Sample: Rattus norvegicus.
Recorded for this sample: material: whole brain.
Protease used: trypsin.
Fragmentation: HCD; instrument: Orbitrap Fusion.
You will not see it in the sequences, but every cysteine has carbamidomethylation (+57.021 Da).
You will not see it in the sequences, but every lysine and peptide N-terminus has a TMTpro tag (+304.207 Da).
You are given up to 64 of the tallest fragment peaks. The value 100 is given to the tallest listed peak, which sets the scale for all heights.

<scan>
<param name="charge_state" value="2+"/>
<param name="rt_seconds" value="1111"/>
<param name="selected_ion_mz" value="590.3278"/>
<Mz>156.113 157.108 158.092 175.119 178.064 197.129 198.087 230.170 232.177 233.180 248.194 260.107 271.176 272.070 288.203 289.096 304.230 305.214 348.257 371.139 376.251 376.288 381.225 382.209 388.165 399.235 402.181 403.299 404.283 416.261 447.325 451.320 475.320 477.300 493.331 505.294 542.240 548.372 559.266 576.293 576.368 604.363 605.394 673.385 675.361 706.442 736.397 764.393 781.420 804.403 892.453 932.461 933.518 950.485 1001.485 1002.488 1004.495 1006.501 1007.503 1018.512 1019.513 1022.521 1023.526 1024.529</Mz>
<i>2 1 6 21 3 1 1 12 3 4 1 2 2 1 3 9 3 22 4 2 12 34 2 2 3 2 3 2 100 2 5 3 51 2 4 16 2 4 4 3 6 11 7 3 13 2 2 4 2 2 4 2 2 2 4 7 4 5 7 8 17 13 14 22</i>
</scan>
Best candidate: AEVCQLR (confidence 99%)
Modified residues: only the fixed ones
Molecular formula: C43[13C]7H87N13[15N]2O15S
Mass error: +0.7 ppm
Explained intensity: 28%
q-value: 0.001
Marked peaks: y1+ (175.12), y2+ (288.20), y3+ (416.26), y4+ (576.29), y5+ (675.36), y6+ (804.40), b1+ (376.25), b2+ (505.29), b3+ (604.36), b4+ (764.39), b5+ (892.45), y1-H2O+ (157.11), y1-NH3+ (158.09), y2-NH3+ (271.18), y3-NH3+ (399.24), y4-NH3+ (559.27), a1+ (348.26), a2+ (477.30), a3+ (576.37), a4+ (736.40), int(VCQ) (388.17), int(CQL) (402.18), tag ion (305.21)